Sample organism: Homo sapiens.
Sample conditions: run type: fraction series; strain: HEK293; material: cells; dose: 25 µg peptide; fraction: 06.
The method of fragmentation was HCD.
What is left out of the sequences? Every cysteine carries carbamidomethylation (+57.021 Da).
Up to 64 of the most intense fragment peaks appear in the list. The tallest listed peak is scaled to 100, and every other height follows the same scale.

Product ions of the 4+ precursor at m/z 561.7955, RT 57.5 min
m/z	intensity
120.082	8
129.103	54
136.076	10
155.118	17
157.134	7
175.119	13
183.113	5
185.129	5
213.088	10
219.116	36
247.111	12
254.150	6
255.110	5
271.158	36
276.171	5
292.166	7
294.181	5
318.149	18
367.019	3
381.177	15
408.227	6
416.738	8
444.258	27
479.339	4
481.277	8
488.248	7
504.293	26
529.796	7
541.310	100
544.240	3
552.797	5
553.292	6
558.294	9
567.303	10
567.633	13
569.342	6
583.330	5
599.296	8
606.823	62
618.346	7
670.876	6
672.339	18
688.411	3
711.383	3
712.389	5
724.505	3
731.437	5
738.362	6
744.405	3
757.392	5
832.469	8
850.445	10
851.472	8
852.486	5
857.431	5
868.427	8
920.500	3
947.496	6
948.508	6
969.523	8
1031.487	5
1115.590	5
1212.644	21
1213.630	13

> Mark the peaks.
y(1) +R (175.119); y(2) +T (276.171); y(4) +PA (444.258); y(5) +P (541.310); y(5) 2+ (271.158); y(7) +YK (832.469); y(7) 2+ (416.738); y(8) +D (947.496); y(10) +PA (1115.590); y(10) 2+ (558.294); y(11) +P (1212.644); y(11) 2+ (606.823); y(12) 2+ +K (670.876); y(13) 2+ +F (744.405); y(15) 2+ +PD (850.445); y(15) 3+ (567.303); b(2) +M(ox)V (247.111); b(3) +A (318.149); y(7)-NH3 2+ (408.227); b(2)-CH4SO (183.113); b(3)-CH4SO (254.150); b(5)-CH4SO (481.277); a(2) (219.116); int AL-CO (157.134); int AL (185.129); int PD (213.088); int YK (292.166); int PPAD (381.177); int PDFK (488.248); int PPADY (544.240); int PPADYK (672.339); imm(F) (120.082); imm(Y) (136.076); y(15) 3+ M+1 (567.633); y(8) M+1 (948.508)

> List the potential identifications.
M(ox)VALNPDFKPPADYKPPATR
Match confidence: very high, 99%
Not ruled out: none found

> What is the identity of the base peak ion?
The ion observed at m/z 541.310 is y(5). It represents the last 5 residues (PPATR), charge 1+.

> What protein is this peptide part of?
Splicing factor 1 (SF1, Q15637), residues 116 to 135.

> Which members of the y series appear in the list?
y1, y2, y4, y5, y7, y8, y10, y11, y12, y13 and y15.